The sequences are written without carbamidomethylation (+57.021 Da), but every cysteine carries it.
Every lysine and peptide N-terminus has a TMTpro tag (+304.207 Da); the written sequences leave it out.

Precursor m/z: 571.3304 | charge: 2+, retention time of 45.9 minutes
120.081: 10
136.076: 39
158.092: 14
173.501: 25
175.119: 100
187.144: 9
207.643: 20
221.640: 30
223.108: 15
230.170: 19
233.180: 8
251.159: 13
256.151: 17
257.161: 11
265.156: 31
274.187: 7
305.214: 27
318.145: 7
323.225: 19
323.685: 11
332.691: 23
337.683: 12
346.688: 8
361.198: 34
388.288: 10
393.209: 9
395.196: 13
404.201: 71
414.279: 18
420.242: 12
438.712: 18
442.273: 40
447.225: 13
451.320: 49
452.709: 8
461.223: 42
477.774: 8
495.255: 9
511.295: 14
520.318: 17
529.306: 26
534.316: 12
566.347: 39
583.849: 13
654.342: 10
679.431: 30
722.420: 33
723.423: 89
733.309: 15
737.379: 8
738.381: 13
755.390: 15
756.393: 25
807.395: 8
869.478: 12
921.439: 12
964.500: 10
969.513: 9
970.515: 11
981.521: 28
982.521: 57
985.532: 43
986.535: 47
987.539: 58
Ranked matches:
1) DSFTLVR [very likely, 90%]
Molecular formula: C45[13C]7H85N11[15N]2O15; Calculated mass: 1140.6464 Da; Error: -0.1 ppm; Intensity explained: 17%; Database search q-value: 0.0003; From protein: Tissue factor (F3, P42533); Position in protein: 162-168; Observed mass: 1140.646 Da
Matched peaks:
m/z 175.119: y1
m/z 274.187: y2
m/z 722.420: y6
m/z 420.242: b1
m/z 654.342: b3
m/z 755.390: b4
m/z 158.092: y1-NH3
m/z 257.161: y2-NH3
m/z 737.379: b4-H2O
m/z 120.081: imm. F
m/z 305.214: cleaved tag

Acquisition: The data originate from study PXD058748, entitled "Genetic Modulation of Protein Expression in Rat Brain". organism=Rattus norvegicus. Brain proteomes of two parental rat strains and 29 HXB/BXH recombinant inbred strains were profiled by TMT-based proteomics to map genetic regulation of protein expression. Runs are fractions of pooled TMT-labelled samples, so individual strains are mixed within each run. Sample details: material: whole brain. Proteins were digested with trypsin. Measured on Orbitrap Fusion (HCD).